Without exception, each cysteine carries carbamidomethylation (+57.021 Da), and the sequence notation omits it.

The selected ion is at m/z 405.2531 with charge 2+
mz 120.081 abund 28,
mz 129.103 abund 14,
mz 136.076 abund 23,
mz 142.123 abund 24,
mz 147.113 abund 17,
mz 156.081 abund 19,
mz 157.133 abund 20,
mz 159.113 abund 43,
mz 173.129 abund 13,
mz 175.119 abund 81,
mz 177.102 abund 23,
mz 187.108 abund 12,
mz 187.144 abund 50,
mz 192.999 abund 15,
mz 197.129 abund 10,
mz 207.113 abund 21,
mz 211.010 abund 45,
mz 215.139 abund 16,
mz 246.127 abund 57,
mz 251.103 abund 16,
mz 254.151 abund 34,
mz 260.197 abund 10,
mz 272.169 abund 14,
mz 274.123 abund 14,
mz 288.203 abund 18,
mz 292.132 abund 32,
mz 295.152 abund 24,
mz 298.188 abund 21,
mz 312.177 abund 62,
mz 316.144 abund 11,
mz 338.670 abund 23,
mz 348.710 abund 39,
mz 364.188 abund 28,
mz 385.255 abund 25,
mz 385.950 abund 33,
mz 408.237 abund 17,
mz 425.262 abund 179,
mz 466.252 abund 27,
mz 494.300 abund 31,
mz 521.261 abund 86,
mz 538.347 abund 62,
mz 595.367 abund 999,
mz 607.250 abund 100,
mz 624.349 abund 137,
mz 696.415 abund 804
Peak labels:
- y1+, 175.119
- y2+, 312.177
- y3+, 425.262
- y4+, 538.347
- y5+, 595.367
- y5++, 298.188
- y6+, 696.415
- y6++, 348.710
- b2+, 215.139
- y2-NH3+, 295.152
- y3-NH3+, 408.237
- b2-H2O+, 197.129
- b3-H2O+, 254.151
- a2+, 187.144
Top candidate: LTGLLHR, 99%
Mods: none
Calculated monoisotopic mass: 808.4919 Da
Precursor error: -0.3 ppm
Protein: Trifunctional enzyme subunit beta, mitochondrial (HADHB, P55084)
Species: Homo sapiens
Residues whose order the peaks leave open: none

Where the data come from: The sample was prepared from Homo sapiens. Recorded for this sample: clinical group: ovarian cancer metastasis; extract: ECM enrichment, urea solubilization, trypsin digest. The peptides come from proteins digested with trypsin. Run on Q Exactive.